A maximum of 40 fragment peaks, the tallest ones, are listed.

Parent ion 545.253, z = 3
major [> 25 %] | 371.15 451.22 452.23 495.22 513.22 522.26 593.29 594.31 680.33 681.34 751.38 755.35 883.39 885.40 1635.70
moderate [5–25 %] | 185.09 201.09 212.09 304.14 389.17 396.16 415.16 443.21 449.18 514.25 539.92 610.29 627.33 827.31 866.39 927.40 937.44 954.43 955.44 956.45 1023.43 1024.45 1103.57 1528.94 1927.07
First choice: DPGGSVPSGEASAAFER - confident, 99%
Chemical formula: C68H104N20O27 | Bonds covered: 8 of 16 | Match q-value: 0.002 | Organism: Homo sapiens | Residues the ladder does not order: D1-V6, G9-E10, F15-R17
Fragment matches: a2 (185.09) | int EA (201.09) | int PSGE (371.15) | b5-H2O (396.16) | y3 (451.22) | b6-H2O (495.22) | b6 (513.22) | y4 (522.26) | y5 (593.29) | b7 (610.29) | y6 (680.33) | y7 (751.38) | b10 (883.39) | y9 (937.44) | b11 (954.43) | b11 iso1 (955.44) | b11 iso2 (956.45) | b12-H2O (1023.43) | y10 (1024.45)

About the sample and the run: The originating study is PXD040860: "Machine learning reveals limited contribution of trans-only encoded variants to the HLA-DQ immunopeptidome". The sample was sourced from Homo sapiens. The sample: run type: fraction series; strain: IHW09052; material: HLA-homozygous B lymphoblastoid cells; medium: RPMI with 15% fetal bovine serum and sodium pyruvate; extract: HLA-DQ-bound peptides (SPVL3 antibody affinity eluate); fraction: RP-HPLC fraction 18. Enzyme field: none; sample not digested. These spectra were measured on TripleTOF 5600.